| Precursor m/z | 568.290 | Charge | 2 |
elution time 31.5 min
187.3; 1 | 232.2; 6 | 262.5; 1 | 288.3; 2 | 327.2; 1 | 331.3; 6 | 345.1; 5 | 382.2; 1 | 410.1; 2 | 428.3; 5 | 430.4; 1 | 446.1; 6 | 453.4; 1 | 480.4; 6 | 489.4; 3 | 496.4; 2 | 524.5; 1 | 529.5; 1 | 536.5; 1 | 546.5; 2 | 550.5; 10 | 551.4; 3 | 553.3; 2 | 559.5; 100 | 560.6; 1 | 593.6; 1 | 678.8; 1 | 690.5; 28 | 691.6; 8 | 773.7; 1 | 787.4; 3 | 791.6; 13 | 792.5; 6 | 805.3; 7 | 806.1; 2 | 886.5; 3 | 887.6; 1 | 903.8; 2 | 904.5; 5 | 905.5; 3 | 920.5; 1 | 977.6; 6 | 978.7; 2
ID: ASGETPYVVGR
Conf.: firm, 99%
Mods: none | Molecular formula: C49H78N14O17 | Monoisotopic mass: 1134.5669 Da | Share of listed intensity explained: 85% | Bond coverage: 5 of 10 | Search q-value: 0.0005 | Precursor neutral mass: 1134.565 Da
Interpreted peaks: 232.2 is y2, 331.3 is y3, 690.5 is y6, 791.6 is y7, 977.6 is y9, 489.4 is y9++, 345.1 is b4, 446.1 is b5, 805.3 is b8, 904.5 is b9, 480.4 is y9-H2O++, 428.3 is b5-H2O, 787.4 is b8-H2O, 886.5 is b9-H2O, 559.5 is p-H2O++, 691.6 is y6 isotope, 792.5 is y7 isotope, 806.1 is b8 isotope, 887.6 is b9-H2O isotope, 905.5 is b9 isotope, 978.7 is y9 isotope

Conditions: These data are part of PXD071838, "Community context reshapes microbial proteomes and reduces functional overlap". Pellets sonicated, supernatant proteins enriched with StrataClean beads; SDS-PAGE lanes cut and in-gel digested (pairwise pellets: S-Trap plus basic pH RP fractionation). C18 nanoLC 100 min gradient, CID on LTQ Orbitrap, Orbitrap Velos Pro or Orbitrap Elite. Digestion: trypsin. Fragmentation by CID. Fragment masses are of low resolution, good to about 0.5 m/z.